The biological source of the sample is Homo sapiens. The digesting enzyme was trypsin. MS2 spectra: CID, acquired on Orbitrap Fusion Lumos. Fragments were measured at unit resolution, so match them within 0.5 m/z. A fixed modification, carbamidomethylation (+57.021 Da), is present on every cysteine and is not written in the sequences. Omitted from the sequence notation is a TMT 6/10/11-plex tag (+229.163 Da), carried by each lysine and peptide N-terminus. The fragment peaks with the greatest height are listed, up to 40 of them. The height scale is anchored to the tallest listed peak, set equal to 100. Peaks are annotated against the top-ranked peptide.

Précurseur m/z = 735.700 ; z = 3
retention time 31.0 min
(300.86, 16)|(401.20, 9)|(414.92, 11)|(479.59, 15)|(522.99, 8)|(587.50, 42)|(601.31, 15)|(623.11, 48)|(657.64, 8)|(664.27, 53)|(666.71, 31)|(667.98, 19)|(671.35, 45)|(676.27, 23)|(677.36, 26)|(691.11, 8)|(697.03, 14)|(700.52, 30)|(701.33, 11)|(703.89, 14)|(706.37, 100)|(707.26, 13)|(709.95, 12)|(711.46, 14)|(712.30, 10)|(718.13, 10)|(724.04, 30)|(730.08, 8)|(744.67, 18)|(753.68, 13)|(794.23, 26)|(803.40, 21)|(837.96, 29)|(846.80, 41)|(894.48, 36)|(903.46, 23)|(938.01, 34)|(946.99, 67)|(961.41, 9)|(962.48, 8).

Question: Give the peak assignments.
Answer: 706.37 = b18(3+); 623.11 = b9(2+); 587.50 = b8(2+); 846.80 = b14(2+); 666.71 = b10(2+); 700.52 = y7; 803.40 = y16(2+) or b13(2+); 300.86 = b3(2+); 479.59 = b6(2+); 601.31 = y6; 753.68 = b12(2+) or y15(2+); 709.95 = b11(2+); 414.92 = b5(2+); 701.33 = y7 13C; 961.41 = y10; 401.20 = y4; 522.99 = b7(2+); 730.08 = parent-H2O(3+)

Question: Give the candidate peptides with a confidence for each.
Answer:
  RVDVEESEASSSVSISHSA [very strong]

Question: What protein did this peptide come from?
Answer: Lamin-B1 (LMNB1, P20700), residues 418 to 436.

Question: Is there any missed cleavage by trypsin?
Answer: The enzyme failed to cut after R1, giving a count of 1.